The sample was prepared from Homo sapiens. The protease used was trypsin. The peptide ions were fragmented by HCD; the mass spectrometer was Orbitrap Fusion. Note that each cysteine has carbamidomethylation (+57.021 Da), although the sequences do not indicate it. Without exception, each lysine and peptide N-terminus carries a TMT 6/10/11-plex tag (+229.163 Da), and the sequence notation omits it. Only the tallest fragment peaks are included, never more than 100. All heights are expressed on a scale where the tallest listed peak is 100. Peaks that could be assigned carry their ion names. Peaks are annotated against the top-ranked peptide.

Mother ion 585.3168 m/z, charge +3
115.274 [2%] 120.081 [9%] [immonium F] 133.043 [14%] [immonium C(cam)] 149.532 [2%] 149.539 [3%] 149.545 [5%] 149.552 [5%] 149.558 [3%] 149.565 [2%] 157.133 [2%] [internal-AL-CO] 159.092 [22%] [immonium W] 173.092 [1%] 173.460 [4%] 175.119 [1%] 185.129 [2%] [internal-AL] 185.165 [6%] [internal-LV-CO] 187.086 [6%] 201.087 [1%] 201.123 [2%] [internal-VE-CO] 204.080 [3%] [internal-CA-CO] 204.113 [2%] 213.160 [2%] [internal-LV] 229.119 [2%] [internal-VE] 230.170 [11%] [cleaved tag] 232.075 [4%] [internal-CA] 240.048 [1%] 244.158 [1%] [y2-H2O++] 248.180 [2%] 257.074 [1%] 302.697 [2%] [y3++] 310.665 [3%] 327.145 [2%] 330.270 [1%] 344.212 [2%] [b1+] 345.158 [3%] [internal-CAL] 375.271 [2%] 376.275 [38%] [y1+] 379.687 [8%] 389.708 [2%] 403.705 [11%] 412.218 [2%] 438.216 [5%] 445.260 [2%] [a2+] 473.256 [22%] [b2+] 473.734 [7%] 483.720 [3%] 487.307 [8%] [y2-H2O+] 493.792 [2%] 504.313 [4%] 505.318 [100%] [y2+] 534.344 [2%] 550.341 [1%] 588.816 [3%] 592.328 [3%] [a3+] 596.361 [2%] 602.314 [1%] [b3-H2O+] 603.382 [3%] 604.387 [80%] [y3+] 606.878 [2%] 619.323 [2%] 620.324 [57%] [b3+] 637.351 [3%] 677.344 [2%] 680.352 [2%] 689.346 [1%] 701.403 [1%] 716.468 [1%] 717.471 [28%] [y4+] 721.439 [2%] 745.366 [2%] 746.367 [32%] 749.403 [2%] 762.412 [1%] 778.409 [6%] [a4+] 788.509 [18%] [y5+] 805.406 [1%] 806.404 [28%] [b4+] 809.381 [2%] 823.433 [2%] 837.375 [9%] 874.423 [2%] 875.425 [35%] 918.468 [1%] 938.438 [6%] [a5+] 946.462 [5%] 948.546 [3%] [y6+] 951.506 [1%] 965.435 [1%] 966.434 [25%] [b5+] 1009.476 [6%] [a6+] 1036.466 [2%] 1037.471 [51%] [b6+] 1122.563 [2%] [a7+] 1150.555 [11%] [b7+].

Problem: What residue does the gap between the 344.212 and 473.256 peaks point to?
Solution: The residue mass of glutamate (E) is 129.043, which matches the gap of 129.044.

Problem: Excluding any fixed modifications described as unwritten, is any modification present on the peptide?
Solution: No.

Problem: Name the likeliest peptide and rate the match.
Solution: NEFWCALVEK
Est. probability: 99%
Other contenders: none found

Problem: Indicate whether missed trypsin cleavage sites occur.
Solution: Zero missed sites.

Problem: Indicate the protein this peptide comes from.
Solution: Calpain-5 (CAPN5, O15484), residues 156 to 165.

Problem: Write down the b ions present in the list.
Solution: b1, b2, b3, b4, b5, b6 and b7.